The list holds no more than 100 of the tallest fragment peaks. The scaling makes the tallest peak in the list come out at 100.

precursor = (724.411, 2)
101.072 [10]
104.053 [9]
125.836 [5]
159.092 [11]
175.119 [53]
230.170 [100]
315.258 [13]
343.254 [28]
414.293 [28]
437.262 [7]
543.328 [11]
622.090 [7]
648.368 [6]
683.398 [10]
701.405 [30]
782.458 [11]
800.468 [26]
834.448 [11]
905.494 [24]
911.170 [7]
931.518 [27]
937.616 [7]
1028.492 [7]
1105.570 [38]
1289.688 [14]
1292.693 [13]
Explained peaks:
* 175.119 = y1 +R
* 834.448 = y7
* 905.494 = y8 +A
* 1105.570 = y10 +AE
* 343.254 = b1 +[+229.1629]-L
* 414.293 = b2 +A
* 543.328 = b3 +E
* 701.405 = b5 +AS
* 800.468 = b6 +V
* 931.518 = b7 +M
* 683.398 = b5-18
* 782.458 = b6-18
* 315.258 = a1
* 101.072 = immonium Q
* 104.053 = immonium M
* 230.170 = cleaved tag
Top hit: [+229.1629]-LAEASVMTQLR
Probability: 99%
Alternative assignments: none in contention
Modified residues: a TMT 6/10/11-plex tag on the N-terminus; Formula: C59[13C]4H111N16[15N]O19S; Calculated mass: 1446.8067 Da; Intensity explained: 84%; Cleavages seen: 8 of 10; Neutral mass: 1446.807 Da; Peptide ends: one end was not made by the enzyme

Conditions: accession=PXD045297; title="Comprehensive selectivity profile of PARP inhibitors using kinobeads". The sample originates from Homo sapiens. Sample details: material: lysate mix of HEK293, K-562, HepG2 cells and placenta; method: kinobeads pull-down, TMT labelled. The digestion used trypsin.